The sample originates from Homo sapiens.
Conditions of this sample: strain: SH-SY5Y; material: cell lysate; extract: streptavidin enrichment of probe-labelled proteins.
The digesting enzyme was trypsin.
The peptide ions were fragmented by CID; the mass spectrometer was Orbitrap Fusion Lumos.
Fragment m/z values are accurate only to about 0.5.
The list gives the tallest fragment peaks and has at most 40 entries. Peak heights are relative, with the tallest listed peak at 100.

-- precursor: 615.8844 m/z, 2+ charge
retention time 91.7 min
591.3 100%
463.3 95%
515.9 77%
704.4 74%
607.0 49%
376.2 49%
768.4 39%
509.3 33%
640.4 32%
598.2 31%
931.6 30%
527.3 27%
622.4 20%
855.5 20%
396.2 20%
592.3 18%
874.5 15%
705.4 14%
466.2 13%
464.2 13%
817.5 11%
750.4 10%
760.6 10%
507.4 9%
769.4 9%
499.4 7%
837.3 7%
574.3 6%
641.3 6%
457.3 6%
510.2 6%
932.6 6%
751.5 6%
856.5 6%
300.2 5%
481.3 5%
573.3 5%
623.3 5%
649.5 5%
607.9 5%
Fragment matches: 300.2 is b3; 376.2 is y1; 396.2 is b5-H2O; 457.3 is y7-H2O²⁺; 463.3 is y2; 464.2 is y2 iso1; 466.2 is y7²⁺; 499.4 is a6; 509.3 is b6-H2O; 510.2 is b6-H2O iso1; 515.9 is y8²⁺; 527.3 is b6; 573.3 is y3-H2O; 574.3 is y3-NH3; 591.3 is y3; 592.3 is y3 iso1; 607.0 is p-H2O²⁺; 622.4 is b7-H2O; 623.3 is b7-H2O iso1; 640.4 is b7; 641.3 is b7 iso1; 704.4 is y4; 705.4 is y4 iso1; 750.4 is b8-H2O; 768.4 is b8; 769.4 is b8 iso1; 817.5 is y5; 837.3 is b9-H2O; 855.5 is b9; 874.5 is y6; 931.6 is y7; 932.6 is y7 iso1
Proposed sequence: SLVGGLLQSK[TMT6plex]
Conf.: confident, 99%
Mods: a TMT 6/10/11-plex tag on K10 | Theoretical neutral mass: 1229.7546 Da | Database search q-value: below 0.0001 | Organism: Homo sapiens | Residues whose order the peaks leave open: S1-L2